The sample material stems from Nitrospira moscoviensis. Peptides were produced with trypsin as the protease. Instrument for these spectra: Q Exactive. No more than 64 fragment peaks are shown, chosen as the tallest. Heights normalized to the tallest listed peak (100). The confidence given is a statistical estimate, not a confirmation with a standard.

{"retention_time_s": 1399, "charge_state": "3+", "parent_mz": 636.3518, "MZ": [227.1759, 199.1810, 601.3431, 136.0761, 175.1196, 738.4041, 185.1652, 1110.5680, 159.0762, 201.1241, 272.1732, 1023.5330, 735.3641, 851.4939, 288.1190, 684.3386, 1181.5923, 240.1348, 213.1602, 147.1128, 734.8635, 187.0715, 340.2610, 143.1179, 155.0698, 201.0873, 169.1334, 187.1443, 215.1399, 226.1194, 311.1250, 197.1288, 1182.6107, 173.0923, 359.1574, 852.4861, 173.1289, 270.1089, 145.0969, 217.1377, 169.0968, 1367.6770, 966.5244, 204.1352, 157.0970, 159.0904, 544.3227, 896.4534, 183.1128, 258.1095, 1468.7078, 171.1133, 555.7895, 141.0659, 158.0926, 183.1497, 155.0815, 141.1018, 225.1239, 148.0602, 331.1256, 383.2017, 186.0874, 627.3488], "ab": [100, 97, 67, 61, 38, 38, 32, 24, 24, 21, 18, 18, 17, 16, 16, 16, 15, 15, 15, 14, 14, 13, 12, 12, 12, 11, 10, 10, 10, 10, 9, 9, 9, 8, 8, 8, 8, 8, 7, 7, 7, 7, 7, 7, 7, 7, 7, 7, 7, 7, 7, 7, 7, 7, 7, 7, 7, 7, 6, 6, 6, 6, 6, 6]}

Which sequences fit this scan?
1. ILIVTGEASGDLHGANLAR 0.99

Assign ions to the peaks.
175.1196  y1
544.3227  y5
601.3431  y6
738.4041  y7
851.4939  y8
966.5244  y9
1023.5330  y10
1110.5680  y11
555.7895  y11 2+
1367.6770  y14
684.3386  y14 2+
1468.7078  y15
734.8635  y15 2+
227.1759  b2
340.2610  b3
158.0926  y1-NH3
199.1810  a2
141.0659  int(TG-H2O)
159.0762  int(TG)
173.0923  int(EA-CO)
173.1289  int(VT-CO)
183.1128  int(VT-H2O)
185.1652  int(IV-CO)
186.0874  int(AN)
187.0715  int(GE)
201.0873  int(EA)
201.1241  int(VT)
213.1602  int(IV)
258.1095  int(GEA)
270.1089  int(TGE-H2O)
288.1190  int(TGE)
331.1256  int(ASGD)
359.1574  int(TGEA)
735.3641  y15 2+ iso1

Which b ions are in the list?
b2 and b3.

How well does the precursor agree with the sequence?
The calculated value is m/z 636.3497, and the resulting error is +3.3 ppm.

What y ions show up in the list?
y1, y5, y6, y7, y8, y9, y10, y11, y14 and y15.